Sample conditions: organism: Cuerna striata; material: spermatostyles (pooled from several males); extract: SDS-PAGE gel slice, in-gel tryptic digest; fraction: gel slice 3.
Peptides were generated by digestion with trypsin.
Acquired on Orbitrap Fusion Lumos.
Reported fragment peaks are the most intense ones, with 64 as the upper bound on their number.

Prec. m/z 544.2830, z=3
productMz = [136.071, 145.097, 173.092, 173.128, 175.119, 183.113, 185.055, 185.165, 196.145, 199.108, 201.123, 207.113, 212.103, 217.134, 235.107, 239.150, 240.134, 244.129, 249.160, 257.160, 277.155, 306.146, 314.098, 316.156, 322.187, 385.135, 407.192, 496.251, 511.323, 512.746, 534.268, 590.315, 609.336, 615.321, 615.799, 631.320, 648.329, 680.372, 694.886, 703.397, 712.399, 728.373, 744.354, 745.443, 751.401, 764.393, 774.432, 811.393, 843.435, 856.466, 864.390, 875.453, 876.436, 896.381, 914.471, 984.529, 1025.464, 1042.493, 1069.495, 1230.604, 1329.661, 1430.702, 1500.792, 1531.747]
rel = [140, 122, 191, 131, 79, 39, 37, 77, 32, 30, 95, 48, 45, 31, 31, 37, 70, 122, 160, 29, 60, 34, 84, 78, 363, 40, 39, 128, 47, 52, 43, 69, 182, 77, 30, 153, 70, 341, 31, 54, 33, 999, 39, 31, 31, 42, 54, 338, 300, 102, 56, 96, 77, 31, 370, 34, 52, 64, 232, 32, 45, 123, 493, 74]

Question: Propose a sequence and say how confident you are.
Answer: {"VTTVDMQKPPPDFR": "90%"}

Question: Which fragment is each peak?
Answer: 173.128 a2, 175.119 y1, 183.113 b2-H2O, 201.123 b2, 322.187 y2, 407.192 internal PPPD, 534.268 y4, 615.799 y10(2+), 631.320 y5, 728.373 y6, 856.466 y7, 984.529 y8, 1230.604 y10, 1329.661 y11, 1430.702 y12, 1531.747 y13

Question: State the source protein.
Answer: CLIC N-terminal domain-containing protein (g.47717, A0A1B6FT17, Cuerna arida), residues 67 to 80; number of other genes with the same peptide: 2.

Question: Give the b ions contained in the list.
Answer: b2.

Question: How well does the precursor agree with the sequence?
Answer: Expected m/z 544.2801; deviation +5.3 ppm.